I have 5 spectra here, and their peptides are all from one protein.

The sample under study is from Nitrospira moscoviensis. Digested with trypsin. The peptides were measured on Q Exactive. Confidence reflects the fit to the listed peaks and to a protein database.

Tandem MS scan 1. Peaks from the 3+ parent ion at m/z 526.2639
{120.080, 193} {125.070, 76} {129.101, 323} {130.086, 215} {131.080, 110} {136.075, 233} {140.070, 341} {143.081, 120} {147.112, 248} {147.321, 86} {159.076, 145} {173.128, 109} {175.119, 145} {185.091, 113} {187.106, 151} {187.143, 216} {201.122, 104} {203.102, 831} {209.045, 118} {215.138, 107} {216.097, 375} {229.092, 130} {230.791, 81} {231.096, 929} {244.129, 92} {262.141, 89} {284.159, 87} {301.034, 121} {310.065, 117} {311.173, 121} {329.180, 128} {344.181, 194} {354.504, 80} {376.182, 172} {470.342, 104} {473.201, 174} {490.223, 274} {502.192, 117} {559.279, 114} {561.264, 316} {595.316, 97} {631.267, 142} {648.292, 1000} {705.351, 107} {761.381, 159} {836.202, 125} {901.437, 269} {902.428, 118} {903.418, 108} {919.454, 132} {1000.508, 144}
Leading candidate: TEISQVGTISANNDK 0.99
Assignments:
y6 648.292
b2 231.096
a2 203.102
internal-SQ 216.097
y1-H2O 129.101
y5 561.264
y4 490.223
y9-H2O 901.437
y1 147.112
internal-TI-CO 187.143
y1-NH3 130.086
b3 344.181
y4-NH3 473.201
y3 376.182
y7 761.381
internal-GT 159.076
y10-H2O 1000.508
y6-NH3 631.267
y9 919.454
internal-NN 229.092
internal-ISQ 329.180
internal-ISQ-H2O 311.173
y9-NH3 902.428
b5 559.279
internal-GT-CO 131.080
internal-IS-CO 173.128
internal-TI 215.138
internal-IS 201.122
y2-H2O 244.129
y2 262.141

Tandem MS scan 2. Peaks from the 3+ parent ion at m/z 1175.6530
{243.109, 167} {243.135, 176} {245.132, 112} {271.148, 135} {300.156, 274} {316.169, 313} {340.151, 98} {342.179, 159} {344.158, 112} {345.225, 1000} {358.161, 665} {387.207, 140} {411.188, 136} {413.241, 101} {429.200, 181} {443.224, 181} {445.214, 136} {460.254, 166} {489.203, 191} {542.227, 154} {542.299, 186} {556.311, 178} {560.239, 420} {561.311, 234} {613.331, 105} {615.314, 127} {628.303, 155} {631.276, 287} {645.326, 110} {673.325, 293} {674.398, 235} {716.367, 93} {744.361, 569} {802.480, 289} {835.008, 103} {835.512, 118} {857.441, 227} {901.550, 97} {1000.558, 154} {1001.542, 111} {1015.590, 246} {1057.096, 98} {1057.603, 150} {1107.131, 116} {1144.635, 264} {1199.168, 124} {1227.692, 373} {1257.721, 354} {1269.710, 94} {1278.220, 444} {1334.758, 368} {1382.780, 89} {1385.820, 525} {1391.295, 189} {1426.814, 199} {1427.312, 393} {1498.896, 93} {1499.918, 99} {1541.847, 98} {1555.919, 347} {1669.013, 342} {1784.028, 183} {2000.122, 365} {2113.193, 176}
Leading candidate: AMLEDIAILTGGQVISEDLGIKLENVKLTDLGR 0.99
Assignments:
y3 345.225
internal-LED 358.161
b7 744.361
y12 1385.820
y24^2 1278.220
b5 560.239
y27^2+i 1427.312
y23^2 1227.692
y25^2 1334.758
y18 2000.122
y11 1257.721
y14 1555.919
y15 1669.013
b3 316.169
b6 673.325
y7 802.480
internal-DIA 300.156
y10 1144.635
y9 1015.590
b8 857.441
y27^2 1426.814
internal-MLED 489.203
y26^2 1391.295
y16 1784.028
internal-EDIA 429.200
y4-NH3 443.224
y19 2113.193
internal-LE 243.135
internal-GGQ 243.109
y4 460.254
internal-GGQV 342.179
y18^2 1000.558
b5-H2O 542.227
y19^2+i 1057.603
b4 445.214
y22^2 1199.168
y15^2+i 835.512
internal-TGGQ 344.158
internal-ML 245.132
a6 645.326
y15^2 835.008
internal-DIAI 413.241
y19^2 1057.096
internal-LED-H2O 340.151
y8 901.550
y24-NH3^2 1269.710
a7 716.367
y13 1498.896
y26-NH3^2 1382.780

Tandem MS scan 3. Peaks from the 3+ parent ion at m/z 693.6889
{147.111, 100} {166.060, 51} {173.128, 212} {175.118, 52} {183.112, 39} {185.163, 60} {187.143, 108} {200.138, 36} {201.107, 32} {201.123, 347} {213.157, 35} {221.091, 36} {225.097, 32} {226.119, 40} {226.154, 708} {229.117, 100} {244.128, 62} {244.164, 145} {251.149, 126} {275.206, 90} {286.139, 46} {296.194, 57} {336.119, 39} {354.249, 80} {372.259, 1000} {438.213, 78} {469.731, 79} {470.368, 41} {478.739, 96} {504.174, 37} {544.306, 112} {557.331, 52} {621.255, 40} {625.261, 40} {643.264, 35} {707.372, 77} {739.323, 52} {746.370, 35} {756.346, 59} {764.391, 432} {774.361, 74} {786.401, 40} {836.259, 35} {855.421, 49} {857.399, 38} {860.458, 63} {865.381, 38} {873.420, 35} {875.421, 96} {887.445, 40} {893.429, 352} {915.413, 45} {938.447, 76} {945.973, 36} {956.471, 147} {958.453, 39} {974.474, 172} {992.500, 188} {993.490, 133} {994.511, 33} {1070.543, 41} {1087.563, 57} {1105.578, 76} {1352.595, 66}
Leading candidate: VTIDKDNSTIVEGYGDPKK 0.99
Assignments:
y3 372.259
internal-PK 226.154
y7 764.391
y8 893.429
b2 201.123
a2 173.128
y9 992.500
b9 974.474
b9-H2O 956.471
y5 544.306
y1 147.111
internal-ID 229.117
y8-H2O 875.421
b9-H2O^2 478.739
y2 275.206
y3-H2O 354.249
y8-H2O^2 438.213
y6 707.372
y10 1105.578
internal-DK 244.128
internal-IV-CO 185.163
b10 1087.563
b3-H2O 296.194
b5 557.331
b8-H2O 855.421
internal-VEG 286.139
b10-NH3 1070.543
b7 786.401
b2-H2O 183.112
internal-YGD 336.119
b18-NH3^2 958.453
internal-GY 221.091
b8 873.420
y7-H2O 746.370
internal-IV 213.157

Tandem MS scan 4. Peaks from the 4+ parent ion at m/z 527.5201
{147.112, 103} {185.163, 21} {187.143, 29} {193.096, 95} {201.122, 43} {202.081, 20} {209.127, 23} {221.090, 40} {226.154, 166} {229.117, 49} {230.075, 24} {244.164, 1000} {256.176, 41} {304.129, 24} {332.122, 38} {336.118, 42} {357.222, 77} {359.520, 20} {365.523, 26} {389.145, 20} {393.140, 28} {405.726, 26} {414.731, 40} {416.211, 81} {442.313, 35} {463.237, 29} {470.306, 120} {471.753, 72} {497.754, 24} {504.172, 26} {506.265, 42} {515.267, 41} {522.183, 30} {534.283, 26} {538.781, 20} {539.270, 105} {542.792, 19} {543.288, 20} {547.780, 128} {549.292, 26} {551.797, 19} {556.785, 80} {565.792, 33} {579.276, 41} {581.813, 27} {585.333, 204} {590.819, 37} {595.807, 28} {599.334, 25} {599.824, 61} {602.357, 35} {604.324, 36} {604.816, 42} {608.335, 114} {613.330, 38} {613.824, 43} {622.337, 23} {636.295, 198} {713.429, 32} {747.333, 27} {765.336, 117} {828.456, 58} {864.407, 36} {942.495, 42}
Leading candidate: RVTIDKDNSTIVEGYGDPK 0.99
Assignments:
y2 244.164
b5 585.333
y6 636.295
y2-H2O 226.154
b4 470.306
y7 765.336
y1 147.112
internal-GY-CO 193.096
y4 416.211
b10-H2O^2 556.785
b3 357.222
b8^2 471.753
b7 828.456
internal-ID 229.117
internal-VT 201.122
b11-NH3^2 613.824
internal-YGD 336.118
b9-H2O^2 506.265
b8 942.495
y5 579.276
b2 256.176
b9^2 515.267
internal-GY 221.090
b7^2 414.731
b11-H2O^2 613.330
y8 864.407
a4 442.313
b10^2 565.792
b6 713.429
b8-NH3^2 463.237
internal-GYGD 393.140
y7-H2O 747.333
b7-H2O^2 405.726
internal-DN 230.075
b11^2 622.337
internal-NS 202.081

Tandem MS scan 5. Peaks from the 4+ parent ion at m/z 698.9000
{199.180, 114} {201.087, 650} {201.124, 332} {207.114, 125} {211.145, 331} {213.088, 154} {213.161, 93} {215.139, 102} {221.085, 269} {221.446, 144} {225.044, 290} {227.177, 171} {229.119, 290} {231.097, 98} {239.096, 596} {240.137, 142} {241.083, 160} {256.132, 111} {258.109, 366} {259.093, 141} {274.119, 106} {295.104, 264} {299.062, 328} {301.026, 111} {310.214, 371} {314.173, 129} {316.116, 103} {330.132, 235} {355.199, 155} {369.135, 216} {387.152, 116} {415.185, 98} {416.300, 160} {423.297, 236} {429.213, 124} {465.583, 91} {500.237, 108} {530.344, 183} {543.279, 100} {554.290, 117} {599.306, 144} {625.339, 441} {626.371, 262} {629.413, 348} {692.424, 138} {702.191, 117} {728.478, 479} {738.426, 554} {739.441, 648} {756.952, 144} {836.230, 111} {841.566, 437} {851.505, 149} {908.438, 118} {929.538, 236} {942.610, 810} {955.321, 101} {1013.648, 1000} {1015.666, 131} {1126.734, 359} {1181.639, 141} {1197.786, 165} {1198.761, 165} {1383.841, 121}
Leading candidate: MGKPLVIIAEEVEGEALATLVVNKLR 0.90
Assignments:
y9 1013.648
y8 942.610
y6 728.478
y7 841.566
internal-PLV 310.214
internal-GEA 258.109
y10 1126.734
y5 629.413
b6 626.371
internal-PLVI 423.297
internal-AEE 330.132
y4 530.344
y11 1197.786
y3 416.300
y14^2 756.952
y13^2 692.424
internal-IAE 314.173
y13 1383.841
internal-EGEA 387.152
internal-EGE 316.116
internal-EVEG 415.185

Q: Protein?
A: Chaperonin GroEL (groEL, A0A0K2G9S5).

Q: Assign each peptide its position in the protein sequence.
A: TEISQVGTISANNDK (141-155), MGKPLVIIAEEVEGEALATLVVNKLR (242-267), AMLEDIAILTGGQVISEDLGIKLENVKLTDLGR (286-318), RVTIDKDNSTIVEGYGDPK (321-339), VTIDKDNSTIVEGYGDPKK (322-340).

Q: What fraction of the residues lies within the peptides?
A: Coverage: 94 of 545 residues, 17%.